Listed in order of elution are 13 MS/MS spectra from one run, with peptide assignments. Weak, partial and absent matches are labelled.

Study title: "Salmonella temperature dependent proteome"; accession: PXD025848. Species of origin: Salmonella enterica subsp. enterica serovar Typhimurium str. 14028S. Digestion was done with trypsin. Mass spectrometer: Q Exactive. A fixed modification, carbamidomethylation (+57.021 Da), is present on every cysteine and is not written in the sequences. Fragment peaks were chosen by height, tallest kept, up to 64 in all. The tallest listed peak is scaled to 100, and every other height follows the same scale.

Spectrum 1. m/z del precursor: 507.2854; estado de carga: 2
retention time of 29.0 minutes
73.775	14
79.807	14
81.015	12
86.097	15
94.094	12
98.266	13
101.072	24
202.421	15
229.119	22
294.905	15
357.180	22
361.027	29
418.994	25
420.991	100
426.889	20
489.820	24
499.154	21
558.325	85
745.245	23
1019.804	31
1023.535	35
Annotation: y5 558.33, b2 +LD 229.12, b3 +Q 357.18, immonium L/I 86.10, immonium Q 101.07
Hits: {"LDQVPADKK": "fairly high"}

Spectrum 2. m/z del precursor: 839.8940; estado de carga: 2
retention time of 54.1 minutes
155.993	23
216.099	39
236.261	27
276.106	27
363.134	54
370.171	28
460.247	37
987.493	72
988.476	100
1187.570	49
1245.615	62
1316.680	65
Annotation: y8 987.49, y11 +SEI 1316.68, b2 +M[Oxidation]Q 276.11, b3 +S 363.13
Hits: {"M[Oxidation]QSSEIRNQTEPSR": "low", "SGAM[Oxidation]AGTVLNDANNQAK selected as M+1": "very low"}

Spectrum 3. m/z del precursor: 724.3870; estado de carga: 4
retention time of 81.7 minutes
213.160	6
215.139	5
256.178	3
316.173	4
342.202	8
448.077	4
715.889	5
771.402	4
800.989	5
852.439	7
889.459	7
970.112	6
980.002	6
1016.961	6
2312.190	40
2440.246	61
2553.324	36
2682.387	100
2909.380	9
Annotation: y23 2312.19, y23³⁺ 771.40, y24 +Q 2440.25, y25 +L 2553.32, y26 +E 2682.39, b2 +VI 213.16, b3 +E 342.20
Hits: {"VIELQGIAGTSAARERGEGFQQAVAAHK": "low"}

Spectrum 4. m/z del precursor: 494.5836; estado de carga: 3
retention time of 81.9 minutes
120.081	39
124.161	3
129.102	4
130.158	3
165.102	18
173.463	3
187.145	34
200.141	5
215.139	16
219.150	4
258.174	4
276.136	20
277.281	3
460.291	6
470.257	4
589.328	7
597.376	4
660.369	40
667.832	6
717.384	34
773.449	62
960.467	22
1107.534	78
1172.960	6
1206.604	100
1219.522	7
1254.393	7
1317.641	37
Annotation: y6 717.38, y9 +GAD 960.47, y10 +F 1107.53, y11 +V 1206.60, y12²⁺ +Q 667.83, b2 +FQ 276.14, y12-NH3 1317.64, immonium F 120.08
Hits: {"FQVFGADAMRSPR": "fairly high"}
Another precursor seems to contribute: TLLAETLAR/2 at m/z 494.30, with b2 215.14, y4 460.29, y5 589.33, y6 660.37, y7 773.45

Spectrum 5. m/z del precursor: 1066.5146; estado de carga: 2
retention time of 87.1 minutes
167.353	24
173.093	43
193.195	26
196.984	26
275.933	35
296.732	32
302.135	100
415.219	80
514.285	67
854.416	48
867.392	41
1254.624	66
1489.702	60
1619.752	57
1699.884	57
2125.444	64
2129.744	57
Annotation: y14 1489.70, b2 +TA 173.09, b3 +E 302.14, b4 +L 415.22, b5 +V 514.29, b12 1254.62
Hits: {"TAELVEGDDKPVLSNCSLAN": "fairly high"}

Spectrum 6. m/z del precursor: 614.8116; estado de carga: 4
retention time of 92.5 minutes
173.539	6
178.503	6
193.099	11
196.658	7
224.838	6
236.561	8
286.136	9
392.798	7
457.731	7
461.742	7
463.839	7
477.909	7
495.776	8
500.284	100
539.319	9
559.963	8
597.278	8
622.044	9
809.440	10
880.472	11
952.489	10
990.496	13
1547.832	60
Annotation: y6 809.44, y7 +A 880.47, y13 1547.83
Hits: {"LGYSGNTTDPKEIEAAYEELKK": "low"}

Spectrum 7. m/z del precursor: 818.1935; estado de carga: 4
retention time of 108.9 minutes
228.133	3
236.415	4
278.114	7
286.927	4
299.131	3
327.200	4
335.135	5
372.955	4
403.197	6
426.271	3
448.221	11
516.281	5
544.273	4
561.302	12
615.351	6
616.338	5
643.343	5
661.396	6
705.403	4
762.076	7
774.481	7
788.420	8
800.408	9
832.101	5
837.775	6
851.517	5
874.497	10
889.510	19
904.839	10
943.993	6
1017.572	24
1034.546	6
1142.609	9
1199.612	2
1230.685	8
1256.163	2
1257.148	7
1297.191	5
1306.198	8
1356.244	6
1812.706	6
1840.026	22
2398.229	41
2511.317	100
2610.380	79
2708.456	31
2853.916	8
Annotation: y6 661.40, y7 +L 774.48, y8 +D 889.51, y9 +Q 1017.57, y11 +NV 1230.69, y17 1840.03, y19²⁺ +NN 1034.55, y22 +DSQ 2398.23, y22²⁺ 1199.61, y23 +L 2511.32, y23²⁺ 1256.16, y23³⁺ 837.78, y24 +V 2610.38, b4 448.22, b5 +L 561.30, y24-NH3²⁺ 1297.19, b5-NH3 544.27, b6-NH3 643.34, int NL 228.13, int YN 278.11, int NLV 327.20, int GYN 335.14, int NLVV 426.27
Hits: {"LGYNLVVLDSQNNPAKELANVQDLTVRGTK": "fairly high"}

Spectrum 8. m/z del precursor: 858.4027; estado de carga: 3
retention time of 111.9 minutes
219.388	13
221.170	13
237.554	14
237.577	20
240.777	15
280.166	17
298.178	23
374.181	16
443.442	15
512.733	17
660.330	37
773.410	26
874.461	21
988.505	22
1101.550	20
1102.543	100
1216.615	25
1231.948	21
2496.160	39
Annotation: y6 660.33, y7 +I 773.41, y8 +T 874.46, y9 +N 988.51, y10 +N 1102.54
Hits: {"ASGWANDDAVNEQINNTIEDAVAR": "low"}

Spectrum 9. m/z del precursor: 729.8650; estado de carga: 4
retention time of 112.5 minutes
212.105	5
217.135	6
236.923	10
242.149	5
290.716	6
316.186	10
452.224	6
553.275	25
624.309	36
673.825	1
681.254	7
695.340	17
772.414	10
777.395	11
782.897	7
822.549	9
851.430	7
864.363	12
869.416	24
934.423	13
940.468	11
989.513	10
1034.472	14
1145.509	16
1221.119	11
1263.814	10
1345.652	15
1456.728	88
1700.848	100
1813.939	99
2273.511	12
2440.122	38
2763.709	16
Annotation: y4 452.22, y5 +T 553.28, y6 +A 624.31, y7 +A 695.34, y9 +SS 869.42, b11 1456.73, b12²⁺ +P 777.40, b13 +F 1700.85, b14 +L 1813.94, y13-H2O 1345.65, y13-NH3²⁺ 673.83
Hits: {"ELLHYCLEREIPFLYASSAATYGGR": "fairly high"}

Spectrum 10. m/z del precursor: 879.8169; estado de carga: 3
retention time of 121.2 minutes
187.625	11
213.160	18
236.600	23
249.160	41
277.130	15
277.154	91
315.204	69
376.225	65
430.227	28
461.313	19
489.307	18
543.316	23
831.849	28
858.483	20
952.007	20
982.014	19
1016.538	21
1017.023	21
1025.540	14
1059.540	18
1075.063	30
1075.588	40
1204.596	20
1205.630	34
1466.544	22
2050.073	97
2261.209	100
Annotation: y3 +PAK 315.20, y4 +D 430.23, y5 +L 543.32, y8 +TTL 858.48, y17²⁺ 952.01, y18 +F 2050.07, y18²⁺ 1025.54, y19²⁺ +V 1075.06, b2 +LY 277.15, b3 +V 376.23, b4 +L 489.31, y18-H2O²⁺ 1016.54, y18-NH3²⁺ 1017.02, a2 249.16, a4 461.31, int VL 213.16
Hits: {"LYVLVFTTEKDLQQTTTLLDPAK": "fairly high"}

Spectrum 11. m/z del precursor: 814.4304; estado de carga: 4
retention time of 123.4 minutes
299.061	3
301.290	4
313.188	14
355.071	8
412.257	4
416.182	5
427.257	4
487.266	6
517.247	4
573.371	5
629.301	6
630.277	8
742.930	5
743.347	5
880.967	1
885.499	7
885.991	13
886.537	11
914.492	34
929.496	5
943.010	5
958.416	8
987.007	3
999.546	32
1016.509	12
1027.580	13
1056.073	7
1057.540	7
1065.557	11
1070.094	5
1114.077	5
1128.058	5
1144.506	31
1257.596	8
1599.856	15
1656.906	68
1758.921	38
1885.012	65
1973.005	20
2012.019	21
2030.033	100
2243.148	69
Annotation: y5 573.37, y8 +AEI 886.54, y14²⁺ 742.93, y15 +D 1599.86, y16 +G 1656.91, y17²⁺ +I 885.50, y18 +D 1885.01, y18²⁺ 943.01, y19²⁺ +L 999.55, y20²⁺ +I 1056.07, b4 416.18, b10 1144.51, b11 +I 1257.60, b11²⁺ 629.30, b13²⁺ +LD 743.35, int LAEI 427.26
Hits: {"SVNDVKEDEQILDIGDASAQQLAEILKNAK": "fairly high"}
Another precursor seems to contribute: VVNVGDVVEVMVLDIDEERRR/3 at m/z 814.43, with b3 313.19, b4 412.26, y14 1758.92, y16 1973.01, y17 2030.03, y19 2243.15

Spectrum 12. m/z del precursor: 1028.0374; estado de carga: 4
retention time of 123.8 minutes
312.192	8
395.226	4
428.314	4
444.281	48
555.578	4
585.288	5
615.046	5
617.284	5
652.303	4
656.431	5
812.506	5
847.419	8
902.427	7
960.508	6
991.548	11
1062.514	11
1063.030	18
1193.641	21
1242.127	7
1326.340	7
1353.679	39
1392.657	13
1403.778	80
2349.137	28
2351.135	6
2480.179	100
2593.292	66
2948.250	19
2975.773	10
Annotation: y4 444.28, y6 +VI 656.43, y9 +GDY 991.55, y11 +TT 1193.64, y13 +PI 1403.78, b13 1392.66, b20²⁺ 1062.51, b23 +PAG 2349.14, b24 +M 2480.18, b25 +I 2593.29, b26²⁺ +L 1353.68, b11-NH3²⁺ 617.28, b12-H2O²⁺ 652.30, int PIT 312.19, int PITTGD 585.29
Hits: {"RQVSGDESYLDAAPLAELHAPAGMILPITTGDYVIPVTK": "fairly high"}

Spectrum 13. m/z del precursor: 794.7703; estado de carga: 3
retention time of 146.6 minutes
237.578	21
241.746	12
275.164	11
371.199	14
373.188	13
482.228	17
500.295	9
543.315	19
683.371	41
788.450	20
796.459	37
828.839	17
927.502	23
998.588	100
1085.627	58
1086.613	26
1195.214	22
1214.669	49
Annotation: y8 788.45, y10 +PL 998.59, y11 +S 1085.63, y11²⁺ 543.32, y12 +E 1214.67, b7 683.37, b8 +L 796.46, b9 +M 927.50, b5-NH3 482.23
Hits: {"IAQADALLMQLESPLESVLAAAK": "fairly high"}